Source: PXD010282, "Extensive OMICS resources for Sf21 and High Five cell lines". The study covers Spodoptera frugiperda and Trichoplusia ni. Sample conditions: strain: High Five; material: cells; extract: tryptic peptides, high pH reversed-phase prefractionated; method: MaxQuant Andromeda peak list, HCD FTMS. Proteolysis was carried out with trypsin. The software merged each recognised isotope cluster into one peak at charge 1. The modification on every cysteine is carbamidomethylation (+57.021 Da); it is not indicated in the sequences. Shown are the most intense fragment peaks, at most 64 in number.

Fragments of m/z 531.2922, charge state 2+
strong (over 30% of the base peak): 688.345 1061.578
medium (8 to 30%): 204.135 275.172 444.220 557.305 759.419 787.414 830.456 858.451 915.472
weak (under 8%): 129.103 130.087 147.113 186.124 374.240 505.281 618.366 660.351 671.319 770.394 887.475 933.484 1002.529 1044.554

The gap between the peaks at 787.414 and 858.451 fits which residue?
The peaks are 71.037 apart, matching alanine (A) with residue mass 71.037.

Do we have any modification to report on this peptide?
No modifications to list.

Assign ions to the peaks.
147.11 [y1+ +K], 204.14 [y2+ +G], 275.17 [y3+ +A], 374.24 [y4+ +V], 505.28 [y5+ +M], 618.37 [y6+ +I], 444.22 [b4+], 557.31 [b5+ +I], 688.35 [b6+ +M], 787.41 [b7+ +V], 858.45 [b8+ +A], 915.47 [b9+ +G], 129.10 [y1-H2O+], 130.09 [y1-NH3+], 186.12 [y2-H2O+], 887.48 [y9-H2O+], 671.32 [b6-NH3+], 770.39 [b7-NH3+], 660.35 [a6+], 759.42 [a7+], 830.46 [a8+], 1061.58 [precursor+]

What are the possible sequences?
RATDIMVAGK
Chance of being right: 0.99

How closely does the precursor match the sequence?
The computed m/z is 531.2922; the error is therefore -0.1 ppm.

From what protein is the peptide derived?
Adenosylhomocysteinase (LOC118273496, A0A2H1VCY7, Spodoptera frugiperda), residues 204 to 213; the same sequence is also encoded elsewhere (other genes: 1).

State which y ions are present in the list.
y1, y2, y3, y4, y5 and y6.

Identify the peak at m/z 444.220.
The ion observed at m/z 444.220 is b4+. It represents the first 4 residues (RATD), charge 1+.